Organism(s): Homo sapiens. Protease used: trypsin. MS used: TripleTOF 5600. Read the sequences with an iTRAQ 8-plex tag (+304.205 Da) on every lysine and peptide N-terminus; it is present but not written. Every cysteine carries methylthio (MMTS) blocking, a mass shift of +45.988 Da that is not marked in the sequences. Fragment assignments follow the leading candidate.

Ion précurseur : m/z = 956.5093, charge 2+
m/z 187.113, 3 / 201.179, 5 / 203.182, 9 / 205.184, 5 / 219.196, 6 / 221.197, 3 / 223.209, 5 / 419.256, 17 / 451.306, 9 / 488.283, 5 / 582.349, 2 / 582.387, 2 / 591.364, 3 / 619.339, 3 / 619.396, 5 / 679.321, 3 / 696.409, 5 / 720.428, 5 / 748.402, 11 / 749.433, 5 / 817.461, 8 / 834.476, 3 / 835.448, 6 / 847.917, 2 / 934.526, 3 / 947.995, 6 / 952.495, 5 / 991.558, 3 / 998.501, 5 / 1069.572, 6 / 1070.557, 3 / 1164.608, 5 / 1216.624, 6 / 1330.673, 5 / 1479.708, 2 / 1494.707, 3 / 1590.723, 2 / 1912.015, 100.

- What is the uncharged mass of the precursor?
  1911.004 Da, from (m/z − 1.00728) × 2.

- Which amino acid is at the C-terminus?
  K, lysine.

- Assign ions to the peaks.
  582.349: y2 +MK; 696.409: y3 +N; 1164.608: y7; 419.256: b1 +N; 748.402: b4 +SLE; 835.448: b5 +S; 998.501: b6 +Y; 1216.624: b8 +AF; 1330.673: b9 +N; 488.283: b2-H2O; 947.995: parent-NH3++; 1912.015: parent

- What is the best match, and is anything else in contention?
  NSLESYAFNMK (confidence 0.99)

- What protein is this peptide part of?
  Heat shock cognate 71 kDa protein (HSPA8, P11142), residues 540 to 550.

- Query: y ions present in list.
  y2, y3 and y7.

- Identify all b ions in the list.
  b1, b4, b5, b6, b8 and b9.